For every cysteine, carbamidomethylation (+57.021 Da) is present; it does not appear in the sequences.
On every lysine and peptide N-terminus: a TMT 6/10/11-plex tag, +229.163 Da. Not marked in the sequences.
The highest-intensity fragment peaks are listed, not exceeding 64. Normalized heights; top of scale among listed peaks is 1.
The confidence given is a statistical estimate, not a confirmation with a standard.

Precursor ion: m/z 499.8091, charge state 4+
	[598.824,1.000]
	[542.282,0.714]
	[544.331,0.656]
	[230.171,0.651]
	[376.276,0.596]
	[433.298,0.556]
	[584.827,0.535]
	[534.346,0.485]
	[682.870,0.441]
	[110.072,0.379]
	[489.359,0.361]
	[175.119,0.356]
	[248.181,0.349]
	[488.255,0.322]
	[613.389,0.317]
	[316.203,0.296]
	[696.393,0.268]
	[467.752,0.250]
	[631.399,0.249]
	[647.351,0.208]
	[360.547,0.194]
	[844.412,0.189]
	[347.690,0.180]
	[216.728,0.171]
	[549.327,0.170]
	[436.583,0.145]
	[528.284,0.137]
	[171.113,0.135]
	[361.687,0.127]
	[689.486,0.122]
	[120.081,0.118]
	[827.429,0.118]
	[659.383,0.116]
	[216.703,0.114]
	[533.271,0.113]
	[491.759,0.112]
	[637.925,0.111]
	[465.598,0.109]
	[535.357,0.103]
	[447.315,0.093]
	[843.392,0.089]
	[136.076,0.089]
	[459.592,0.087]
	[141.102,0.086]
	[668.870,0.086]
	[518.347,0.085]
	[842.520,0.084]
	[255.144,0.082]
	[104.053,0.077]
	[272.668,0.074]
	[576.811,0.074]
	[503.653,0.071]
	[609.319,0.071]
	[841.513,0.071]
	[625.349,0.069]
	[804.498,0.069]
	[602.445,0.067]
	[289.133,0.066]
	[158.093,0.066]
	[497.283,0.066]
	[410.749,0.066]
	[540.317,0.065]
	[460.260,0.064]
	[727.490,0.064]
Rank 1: EEPHKLDSLLK (99%)
Mass error: +5.0 ppm; Measured neutral mass: 1995.207 Da
Annotation: 110.07 is imm H, 230.17 is cleaved tag, 360.55 is b5(3+), 361.69 is b4(2+), 376.28 is y1, 436.58 is b7(3+), 460.26 is a2, 465.60 is b8(3+), 488.26 is b2, 489.36 is y2, 503.65 is y9(3+), 540.32 is b5(2+), 602.45 is y3, 637.93 is y7(2+), 804.50 is y5

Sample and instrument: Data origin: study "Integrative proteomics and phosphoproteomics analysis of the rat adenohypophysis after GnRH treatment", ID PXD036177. Taxon: Rattus norvegicus. Sample details: material: adenohypophysis; multiplexed conditions: negative control and GnRH (gonadorelin) treated. The peptides result from digestion with trypsin. The fragmentation method was HCD, and the measurements were made on Q Exactive HF.